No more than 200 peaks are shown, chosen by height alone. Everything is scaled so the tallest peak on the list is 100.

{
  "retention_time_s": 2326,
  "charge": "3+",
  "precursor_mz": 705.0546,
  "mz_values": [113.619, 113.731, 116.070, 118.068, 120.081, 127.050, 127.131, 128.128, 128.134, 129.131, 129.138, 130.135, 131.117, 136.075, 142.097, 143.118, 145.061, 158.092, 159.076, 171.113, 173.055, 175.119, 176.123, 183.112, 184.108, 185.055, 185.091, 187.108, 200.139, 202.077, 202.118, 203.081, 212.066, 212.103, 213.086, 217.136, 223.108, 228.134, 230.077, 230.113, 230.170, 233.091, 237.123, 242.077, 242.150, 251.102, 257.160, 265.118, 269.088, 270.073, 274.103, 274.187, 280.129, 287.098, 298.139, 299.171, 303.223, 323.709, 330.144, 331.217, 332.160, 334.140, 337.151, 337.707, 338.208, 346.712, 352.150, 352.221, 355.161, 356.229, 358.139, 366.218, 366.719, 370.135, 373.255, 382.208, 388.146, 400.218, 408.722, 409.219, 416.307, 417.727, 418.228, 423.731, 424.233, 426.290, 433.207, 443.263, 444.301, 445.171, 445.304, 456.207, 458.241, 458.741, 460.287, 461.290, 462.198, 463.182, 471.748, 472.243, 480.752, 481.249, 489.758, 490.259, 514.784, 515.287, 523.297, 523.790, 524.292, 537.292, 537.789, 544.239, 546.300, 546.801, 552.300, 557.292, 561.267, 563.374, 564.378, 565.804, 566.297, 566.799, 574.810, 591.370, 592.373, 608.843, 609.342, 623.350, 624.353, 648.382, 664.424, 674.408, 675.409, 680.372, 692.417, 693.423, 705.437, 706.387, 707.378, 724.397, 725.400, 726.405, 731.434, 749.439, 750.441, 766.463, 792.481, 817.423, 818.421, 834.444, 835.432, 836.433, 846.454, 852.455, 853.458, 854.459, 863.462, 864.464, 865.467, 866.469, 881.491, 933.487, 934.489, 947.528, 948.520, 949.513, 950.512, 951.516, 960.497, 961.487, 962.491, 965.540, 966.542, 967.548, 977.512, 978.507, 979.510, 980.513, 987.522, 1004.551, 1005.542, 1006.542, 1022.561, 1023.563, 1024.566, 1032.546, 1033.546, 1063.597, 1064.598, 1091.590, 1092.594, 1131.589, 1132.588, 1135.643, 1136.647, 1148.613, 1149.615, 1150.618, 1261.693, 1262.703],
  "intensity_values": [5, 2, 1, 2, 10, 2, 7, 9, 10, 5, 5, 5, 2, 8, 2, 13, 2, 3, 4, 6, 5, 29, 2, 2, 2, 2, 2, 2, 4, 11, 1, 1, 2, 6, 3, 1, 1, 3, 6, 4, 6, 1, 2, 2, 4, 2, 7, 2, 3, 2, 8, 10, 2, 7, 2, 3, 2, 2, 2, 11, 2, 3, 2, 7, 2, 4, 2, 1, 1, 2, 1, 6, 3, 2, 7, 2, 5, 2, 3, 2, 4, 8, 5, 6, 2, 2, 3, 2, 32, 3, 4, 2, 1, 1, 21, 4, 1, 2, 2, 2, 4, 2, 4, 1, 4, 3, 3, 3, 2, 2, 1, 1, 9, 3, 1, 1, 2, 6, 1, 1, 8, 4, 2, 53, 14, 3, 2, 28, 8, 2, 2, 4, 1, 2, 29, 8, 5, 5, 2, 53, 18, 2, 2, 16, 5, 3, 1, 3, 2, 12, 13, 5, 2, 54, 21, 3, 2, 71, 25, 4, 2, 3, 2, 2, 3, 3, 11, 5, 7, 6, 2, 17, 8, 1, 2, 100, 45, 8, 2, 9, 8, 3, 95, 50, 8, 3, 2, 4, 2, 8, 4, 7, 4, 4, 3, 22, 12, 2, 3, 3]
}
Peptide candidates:
1. (tmt)-TLFTGDNIGLQTYSVVR: confident
Monoisotopic mass: 2112.1418 Da
Share of listed intensity explained: 84%
Bond coverage: 16 of 16
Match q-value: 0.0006
Peak assignments: 120.081 Imm-F; 127.131 tag reporter; 128.128 tag reporter; 128.134 tag reporter; 129.131 tag reporter; 129.138 tag reporter; 130.135 tag reporter; 136.075 Imm-Y; 143.118 int. IG-CO; 145.061 int. GD-CO; 158.092 y1-NH3; 159.076 int. TG; 171.113 int. IG; 173.055 int. GD; 175.119 y1; 176.123 y1 13C; 187.108 int. SV; 200.139 int. NI-CO; 202.118 int. QT-CO; 212.103 int. QT-H2O; 223.108 int. YS-CO; 228.134 int. NI; 230.077 int. DN; 230.113 int. QT; 230.170 intact tag; 233.091 int. YS-H2O; 237.123 int. TY-CO; 242.150 int. LQ; 251.102 int. YS; 257.160 y2-NH3; 265.118 int. TY; 274.103 int. TGD; 274.187 y2; 287.098 int. GDN; 299.171 int. GLQ; 303.223 a1; 331.217 b1; 334.140 int. TYS-H2O; 352.150 int. TYS; 356.229 y3-NH3; 373.255 y3; 388.146 int. TGDN; 400.218 int. GLQT; 416.307 a2; 417.727 y7-H2O 2+; 418.228 y7-H2O 2+ 13C; 426.290 b2-H2O; 443.263 y4-NH3; 444.301 b2; 445.304 b2 13C; 460.287 y4; 461.290 y4 13C; 557.292 y15 3+; 563.374 a3; 564.378 a3 13C; 591.370 b3; 592.373 b3 13C; 623.350 y5; 624.353 y5 13C; 664.424 a4; 674.408 b4-H2O; 675.409 b4-H2O 13C; 692.417 b4; 693.423 b4 13C; 707.378 y6-NH3; 724.397 y6; 725.400 y6 13C; 726.405 y6 13C2; 731.434 b5-H2O; 749.439 b5; 750.441 b5 13C; 834.444 y7-H2O; 835.432 y15 2+; 846.454 b6-H2O; 852.455 y7; 853.458 y7 13C; 854.459 y7 13C2; 864.464 b6; 865.467 b6 13C; 866.469 b6 13C2; 947.528 y8-H2O; 948.520 y8-NH3; 950.512 a7; 951.516 a7 13C; 960.497 b7-H2O; 961.487 b7-NH3; 962.491 b7-NH3 13C; 965.540 y8; 966.542 y8 13C; 967.548 y8 13C2; 978.507 b7; 979.510 b7 13C; 980.513 b7 13C2; 1004.551 y9-H2O; 1022.561 y9; 1023.563 y9 13C; 1024.566 y9 13C2; 1063.597 a8; 1064.598 a8 13C; 1091.590 b8; 1092.594 b8 13C; 1131.589 b9-NH3; 1132.588 b9-NH3 13C; 1135.643 y10; 1136.647 y10 13C; 1148.613 b9; 1149.615 b9 13C; 1150.618 b9 13C2; 1261.693 b10; 1262.703 b10 13C

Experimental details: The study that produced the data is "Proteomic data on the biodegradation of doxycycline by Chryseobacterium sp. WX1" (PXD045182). The sample under study is from Chryseobacterium sp. P567. The digesting enzyme was trypsin. Setup: Orbitrap Exploris 480, HCD.